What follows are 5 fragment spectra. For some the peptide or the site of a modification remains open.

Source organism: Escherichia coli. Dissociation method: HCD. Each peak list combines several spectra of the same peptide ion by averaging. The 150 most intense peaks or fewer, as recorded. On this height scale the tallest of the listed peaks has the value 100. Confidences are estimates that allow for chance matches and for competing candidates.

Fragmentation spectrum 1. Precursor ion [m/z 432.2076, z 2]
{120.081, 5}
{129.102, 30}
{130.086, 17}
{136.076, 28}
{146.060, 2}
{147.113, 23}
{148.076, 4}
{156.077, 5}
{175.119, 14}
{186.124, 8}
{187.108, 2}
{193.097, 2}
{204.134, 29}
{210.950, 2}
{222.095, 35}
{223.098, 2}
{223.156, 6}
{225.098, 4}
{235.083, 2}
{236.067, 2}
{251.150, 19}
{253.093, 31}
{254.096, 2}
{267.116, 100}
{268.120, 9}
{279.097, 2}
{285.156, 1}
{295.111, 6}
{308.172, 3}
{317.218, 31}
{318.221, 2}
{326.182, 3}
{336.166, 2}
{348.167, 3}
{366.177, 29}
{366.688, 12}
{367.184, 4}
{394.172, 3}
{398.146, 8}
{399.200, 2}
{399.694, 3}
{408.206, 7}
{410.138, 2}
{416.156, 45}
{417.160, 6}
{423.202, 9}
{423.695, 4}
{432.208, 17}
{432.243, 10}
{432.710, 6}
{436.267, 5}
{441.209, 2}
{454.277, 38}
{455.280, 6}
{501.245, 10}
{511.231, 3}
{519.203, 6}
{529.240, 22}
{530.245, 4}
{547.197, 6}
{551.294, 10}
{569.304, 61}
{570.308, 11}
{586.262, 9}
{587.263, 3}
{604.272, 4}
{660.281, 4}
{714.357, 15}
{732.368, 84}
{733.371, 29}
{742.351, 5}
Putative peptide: MYDHLGK
Certainty: high
Fragment matches:
| m/z | ion |
|---|---|
| 129.102 | y1-H2O |
| 130.086 | y1-NH3 |
| 136.076 | imm Y |
| 147.113 | y1 |
| 186.124 | y2-H2O |
| 187.108 | y2-NH3 |
| 204.134 | y2 |
| 223.156 | internal HL-CO |
| 225.098 | internal DH-CO |
| 251.150 | internal HL |
| 253.093 | internal DH |
| 254.096 | internal DH iso1 |
| 267.116 | a2 |
| 268.120 | a2 iso1 |
| 279.097 | internal YD |
| 285.156 | y5^2 |
| 295.111 | b2 |
| 308.172 | internal HLG |
| 317.218 | y3 |
| 318.221 | y3 iso1 |
| 366.177 | internal DHL |
| 366.688 | y6^2 |
| 367.184 | y6^2 iso1 |
| 410.138 | b3 |
| 416.156 | internal YDH |
| 417.160 | internal YDH iso1 |
| 423.202 | parent-H2O^2 |
| 423.695 | parent-NH3^2 |
| 432.208 | parent^2 |
| 432.710 | parent^2 iso1 |
| 436.267 | y4-H2O |
| 454.277 | y4 |
| 455.280 | y4 iso1 |
| 519.203 | a4 |
| 529.240 | internal YDHL |
| 530.245 | internal YDHL iso1 |
| 547.197 | b4 |
| 551.294 | y5-H2O |
| 569.304 | y5 |
| 570.308 | y5 iso1 |
| 660.281 | b5 |
| 714.357 | y6-H2O |
| 732.368 | y6 |
| 733.371 | y6 iso1 |

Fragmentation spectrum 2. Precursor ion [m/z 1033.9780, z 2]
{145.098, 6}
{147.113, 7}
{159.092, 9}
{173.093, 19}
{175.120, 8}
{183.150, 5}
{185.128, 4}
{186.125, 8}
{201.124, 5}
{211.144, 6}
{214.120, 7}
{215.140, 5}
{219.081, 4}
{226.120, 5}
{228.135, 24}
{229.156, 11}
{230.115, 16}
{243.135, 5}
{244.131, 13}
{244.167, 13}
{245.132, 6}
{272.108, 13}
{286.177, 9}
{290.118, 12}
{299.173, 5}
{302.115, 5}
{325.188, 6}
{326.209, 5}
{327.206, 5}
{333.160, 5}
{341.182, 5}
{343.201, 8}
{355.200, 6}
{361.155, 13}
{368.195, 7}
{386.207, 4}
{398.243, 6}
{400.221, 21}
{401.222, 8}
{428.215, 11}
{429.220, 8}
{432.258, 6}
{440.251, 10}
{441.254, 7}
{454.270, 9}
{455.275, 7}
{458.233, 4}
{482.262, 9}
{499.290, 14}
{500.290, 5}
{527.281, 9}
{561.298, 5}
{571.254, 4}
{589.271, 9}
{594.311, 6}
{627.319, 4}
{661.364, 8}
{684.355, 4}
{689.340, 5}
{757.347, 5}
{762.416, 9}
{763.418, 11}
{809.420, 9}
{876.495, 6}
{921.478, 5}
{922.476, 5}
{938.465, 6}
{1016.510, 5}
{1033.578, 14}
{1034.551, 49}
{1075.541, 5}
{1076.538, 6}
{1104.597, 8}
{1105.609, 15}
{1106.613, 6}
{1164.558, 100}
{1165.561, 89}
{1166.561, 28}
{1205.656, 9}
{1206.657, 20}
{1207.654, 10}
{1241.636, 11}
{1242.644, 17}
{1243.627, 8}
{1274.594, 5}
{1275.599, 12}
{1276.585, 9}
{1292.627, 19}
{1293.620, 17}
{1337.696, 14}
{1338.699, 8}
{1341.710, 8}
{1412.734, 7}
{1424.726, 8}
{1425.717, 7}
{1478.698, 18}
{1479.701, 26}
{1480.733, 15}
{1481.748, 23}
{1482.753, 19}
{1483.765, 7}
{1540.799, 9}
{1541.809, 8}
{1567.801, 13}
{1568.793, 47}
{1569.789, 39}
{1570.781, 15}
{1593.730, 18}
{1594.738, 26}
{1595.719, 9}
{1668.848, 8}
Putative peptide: MSAALDWQPEETFESGIR
Certainty: high
Fragment matches:
| m/z | ion |
|---|---|
| 159.092 | imm W |
| 175.120 | y1 |
| 219.081 | b2 |
| 230.115 | internal SAA |
| 272.108 | b3-H2O |
| 290.118 | b3 |
| 333.160 | a4 |
| 343.201 | internal SAAL |
| 361.155 | b4 |
| 432.258 | y4 |
| 561.298 | y5 |
| 571.254 | b6-H2O |
| 589.271 | b6 |
| 809.420 | y7 |
| 938.465 | y8 |
| 1164.558 | y10 |
| 1165.561 | y10 iso1 |
| 1166.561 | y10 iso2 |
| 1275.599 | y11-NH3 |
| 1276.585 | y11-NH3 iso1 |
| 1292.627 | y11 |
| 1293.620 | y11 iso1 |
| 1478.698 | y12 |
| 1479.701 | y12 iso1 |
| 1593.730 | y13 |
| 1594.738 | y13 iso1 |
| 1595.719 | y13 iso2 |

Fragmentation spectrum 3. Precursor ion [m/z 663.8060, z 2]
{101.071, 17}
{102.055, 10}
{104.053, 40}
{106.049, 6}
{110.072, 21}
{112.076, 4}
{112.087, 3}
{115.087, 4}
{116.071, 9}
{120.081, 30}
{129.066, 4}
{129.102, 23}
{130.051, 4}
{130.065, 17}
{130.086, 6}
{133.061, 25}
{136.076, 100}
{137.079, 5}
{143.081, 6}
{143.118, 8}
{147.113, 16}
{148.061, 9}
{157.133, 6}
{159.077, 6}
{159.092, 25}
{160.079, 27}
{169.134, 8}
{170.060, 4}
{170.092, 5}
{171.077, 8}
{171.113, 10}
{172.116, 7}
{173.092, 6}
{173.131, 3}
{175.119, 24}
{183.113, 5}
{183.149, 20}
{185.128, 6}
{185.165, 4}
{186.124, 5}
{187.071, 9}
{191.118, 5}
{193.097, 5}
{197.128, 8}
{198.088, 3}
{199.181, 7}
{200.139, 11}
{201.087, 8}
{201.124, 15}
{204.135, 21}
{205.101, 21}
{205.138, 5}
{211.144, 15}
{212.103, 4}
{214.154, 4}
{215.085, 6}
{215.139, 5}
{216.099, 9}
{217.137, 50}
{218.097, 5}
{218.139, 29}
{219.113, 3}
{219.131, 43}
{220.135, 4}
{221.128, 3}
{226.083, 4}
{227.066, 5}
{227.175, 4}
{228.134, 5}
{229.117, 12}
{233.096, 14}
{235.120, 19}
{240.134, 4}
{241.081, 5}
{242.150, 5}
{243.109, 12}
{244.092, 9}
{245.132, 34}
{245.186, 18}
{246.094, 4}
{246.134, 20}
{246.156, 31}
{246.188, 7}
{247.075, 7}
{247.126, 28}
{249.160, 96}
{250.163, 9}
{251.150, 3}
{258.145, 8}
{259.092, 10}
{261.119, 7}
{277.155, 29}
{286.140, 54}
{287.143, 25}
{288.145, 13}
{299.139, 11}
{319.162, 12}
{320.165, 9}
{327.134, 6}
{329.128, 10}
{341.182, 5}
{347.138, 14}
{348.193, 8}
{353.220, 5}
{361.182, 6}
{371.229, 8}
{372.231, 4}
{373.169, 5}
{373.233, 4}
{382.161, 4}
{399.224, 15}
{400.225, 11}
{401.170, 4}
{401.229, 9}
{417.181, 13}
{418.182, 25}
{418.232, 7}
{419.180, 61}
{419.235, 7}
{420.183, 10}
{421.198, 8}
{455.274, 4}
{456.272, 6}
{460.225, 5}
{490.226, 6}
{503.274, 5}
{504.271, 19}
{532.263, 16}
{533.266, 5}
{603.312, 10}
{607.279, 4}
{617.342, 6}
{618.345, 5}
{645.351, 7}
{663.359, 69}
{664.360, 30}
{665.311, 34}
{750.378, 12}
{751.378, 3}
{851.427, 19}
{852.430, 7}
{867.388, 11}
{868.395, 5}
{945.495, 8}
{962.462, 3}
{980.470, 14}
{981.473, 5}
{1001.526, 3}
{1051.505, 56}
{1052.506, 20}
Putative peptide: MTNLPHWWQN
Certainty: fairly high
Fragment matches:
| m/z | ion |
|---|---|
| 101.071 | imm Q |
| 104.053 | imm M |
| 110.072 | imm H |
| 133.061 | y1 |
| 159.092 | imm W |
| 205.101 | a2 |
| 215.085 | b2-H2O |
| 233.096 | b2 |
| 243.109 | y2-H2O |
| 244.092 | y2-NH3 |
| 261.119 | y2 |
| 329.128 | b3-H2O |
| 347.138 | b3 |
| 460.225 | b4 |
| 867.388 | y6 |
| 868.395 | y6 iso1 |
| 980.470 | y7 |
| 981.473 | y7 iso1 |

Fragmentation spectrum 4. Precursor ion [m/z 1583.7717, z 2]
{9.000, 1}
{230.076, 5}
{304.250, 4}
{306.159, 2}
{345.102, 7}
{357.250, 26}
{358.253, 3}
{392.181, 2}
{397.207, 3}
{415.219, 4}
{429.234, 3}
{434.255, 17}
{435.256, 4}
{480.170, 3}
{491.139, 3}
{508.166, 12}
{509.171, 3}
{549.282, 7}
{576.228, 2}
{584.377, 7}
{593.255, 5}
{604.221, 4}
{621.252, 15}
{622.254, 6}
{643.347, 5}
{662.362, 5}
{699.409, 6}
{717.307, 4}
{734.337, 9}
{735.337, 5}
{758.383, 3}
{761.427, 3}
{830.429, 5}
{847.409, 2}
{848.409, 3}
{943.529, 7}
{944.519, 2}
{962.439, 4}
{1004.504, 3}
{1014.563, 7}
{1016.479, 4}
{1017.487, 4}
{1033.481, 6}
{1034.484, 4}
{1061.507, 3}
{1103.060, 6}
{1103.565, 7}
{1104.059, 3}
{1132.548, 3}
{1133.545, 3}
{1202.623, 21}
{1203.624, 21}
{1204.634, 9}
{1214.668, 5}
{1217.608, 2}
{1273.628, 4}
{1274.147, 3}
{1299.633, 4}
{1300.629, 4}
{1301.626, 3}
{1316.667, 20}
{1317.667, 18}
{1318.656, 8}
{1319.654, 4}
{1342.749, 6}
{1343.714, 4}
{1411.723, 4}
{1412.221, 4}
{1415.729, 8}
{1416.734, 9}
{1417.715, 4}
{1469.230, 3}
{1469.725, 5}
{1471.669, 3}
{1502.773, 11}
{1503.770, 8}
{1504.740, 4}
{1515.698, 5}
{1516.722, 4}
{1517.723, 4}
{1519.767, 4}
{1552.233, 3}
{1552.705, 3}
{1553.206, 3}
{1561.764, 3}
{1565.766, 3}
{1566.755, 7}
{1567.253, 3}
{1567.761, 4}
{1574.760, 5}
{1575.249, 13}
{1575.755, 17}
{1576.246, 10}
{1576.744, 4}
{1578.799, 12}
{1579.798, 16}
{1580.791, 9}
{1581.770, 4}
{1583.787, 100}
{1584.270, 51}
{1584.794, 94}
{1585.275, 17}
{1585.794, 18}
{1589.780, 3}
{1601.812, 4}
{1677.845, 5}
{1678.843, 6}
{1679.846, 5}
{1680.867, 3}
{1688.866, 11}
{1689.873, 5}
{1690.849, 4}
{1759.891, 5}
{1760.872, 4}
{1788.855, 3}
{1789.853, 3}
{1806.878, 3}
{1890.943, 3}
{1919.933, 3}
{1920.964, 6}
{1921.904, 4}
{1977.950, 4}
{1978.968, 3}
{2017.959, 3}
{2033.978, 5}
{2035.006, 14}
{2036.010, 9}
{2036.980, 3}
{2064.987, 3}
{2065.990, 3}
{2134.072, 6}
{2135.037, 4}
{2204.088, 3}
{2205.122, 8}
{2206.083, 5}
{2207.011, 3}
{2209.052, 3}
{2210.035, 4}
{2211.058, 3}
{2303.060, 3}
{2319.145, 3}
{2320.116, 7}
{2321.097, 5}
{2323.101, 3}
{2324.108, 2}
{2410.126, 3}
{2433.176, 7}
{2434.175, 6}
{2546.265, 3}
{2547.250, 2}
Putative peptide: NDDYLILDAVNN(deam)QVYVNPTNEVIDKMR
Certainty: medium
Lower-ranked matches: NDDYLILDAVN(deam)NQVYVNPTNEVIDKMR - very low
Positional isomers that this scan does not fully resolve.
Fragment matches (first sequence):
| m/z | ion |
|---|---|
| 230.076 | b2 |
| 306.159 | y2 |
| 345.102 | b3 |
| 392.181 | internal DYL |
| 434.255 | y3 |
| 435.256 | y3 iso1 |
| 480.170 | a4 |
| 491.139 | b4-NH3 |
| 508.166 | b4 |
| 509.171 | b4 iso1 |
| 549.282 | y4 |
| 593.255 | a5 |
| 604.221 | b5-NH3 |
| 621.252 | b5 |
| 622.254 | b5 iso1 |
| 662.362 | y5 |
| 717.307 | b6-NH3 |
| 734.337 | b6 |
| 735.337 | b6 iso1 |
| 761.427 | y6 |
| 830.429 | y14-H2O^2 |
| 847.409 | b7 |
| 962.439 | b8 |
| 1004.504 | y8 |
| 1016.479 | b9-NH3 |
| 1017.487 | b9-NH3 iso1 |
| 1033.481 | b9 |
| 1034.484 | b9 iso1 |
| 1103.060 | y19^2 |
| 1103.565 | y19^2 iso1 |
| 1104.059 | y19^2 iso2 |
| 1132.548 | b10 |
| 1133.545 | b10 iso1 |
| 1202.623 | y10 |
| 1203.624 | y10 iso1 |
| 1204.634 | y10 iso2 |
| 1273.628 | y22^2 |
| 1274.147 | y22^2 iso1 |
| 1299.633 | y11-NH3 |
| 1300.629 | y11-NH3 iso1 |
| 1301.626 | y11-NH3 iso2 |
| 1316.667 | y11 |
| 1317.667 | y11 iso1 |
| 1318.656 | y11 iso2 |
| 1319.654 | y11 iso3 |
| 1411.723 | y24^2 |
| 1412.221 | y24^2 iso1 |
| 1415.729 | y12 |
| 1416.734 | y12 iso1 |
| 1417.715 | y12 iso2 |
| 1469.230 | y25^2 |
| 1469.725 | y25^2 iso1 |
| 1471.669 | b13-H2O |
| 1561.764 | y13-NH3 |
| 1574.760 | parent-H2O^2 |
| 1575.249 | parent-NH3^2 |
| 1575.755 | parent-NH3^2 iso1 |
| 1576.246 | parent-NH3^2 iso2 |
| 1576.744 | parent-NH3^2 iso3 |
| 1578.799 | y13 |
| 1579.798 | y13 iso1 |
| 1580.791 | y13 iso2 |
| 1581.770 | y13 iso3 |
| 1583.787 | parent^2 |
| 1584.270 | parent^2 iso1 |
| 1584.794 | parent^2 iso2 |
| 1585.275 | parent^2 iso3 |
| 1677.845 | y14 |
| 1678.843 | y14 iso1 |
| 1679.846 | y14 iso2 |
| 1680.867 | y14 iso3 |
| 1788.855 | y15-NH3 |
| 1789.853 | y15-NH3 iso1 |
| 1920.964 | y16 |
| 2017.959 | y17-NH3 |
| 2035.006 | y17 |
| 2036.010 | y17 iso1 |
| 2036.980 | y17 iso2 |
| 2134.072 | y18 |
| 2205.122 | y19 |
| 2303.060 | y20-NH3 |
| 2320.116 | y20 |
| 2321.097 | y20 iso1 |
| 2433.176 | y21 |
| 2434.175 | y21 iso1 |
| 2546.265 | y22 |
| 2547.250 | y22 iso1 |

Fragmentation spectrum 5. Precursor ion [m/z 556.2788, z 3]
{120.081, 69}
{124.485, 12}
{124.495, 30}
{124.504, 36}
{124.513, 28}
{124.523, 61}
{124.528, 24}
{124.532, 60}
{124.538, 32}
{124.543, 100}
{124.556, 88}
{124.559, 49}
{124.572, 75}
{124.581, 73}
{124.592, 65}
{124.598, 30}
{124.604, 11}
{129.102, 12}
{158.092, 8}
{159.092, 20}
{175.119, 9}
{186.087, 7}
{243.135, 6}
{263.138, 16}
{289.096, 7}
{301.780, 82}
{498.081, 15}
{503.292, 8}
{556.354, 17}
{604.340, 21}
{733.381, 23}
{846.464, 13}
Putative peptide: NASLC(cam)QFLETSLQR
Certainty: fairly high
Fragment matches:
| m/z | ion |
|---|---|
| 120.081 | imm F |
| 158.092 | a2 |
| 175.119 | y1 |
| 186.087 | b2 |
| 503.292 | y4 |
| 604.340 | y5 |
| 733.381 | y6 |
| 846.464 | y7 |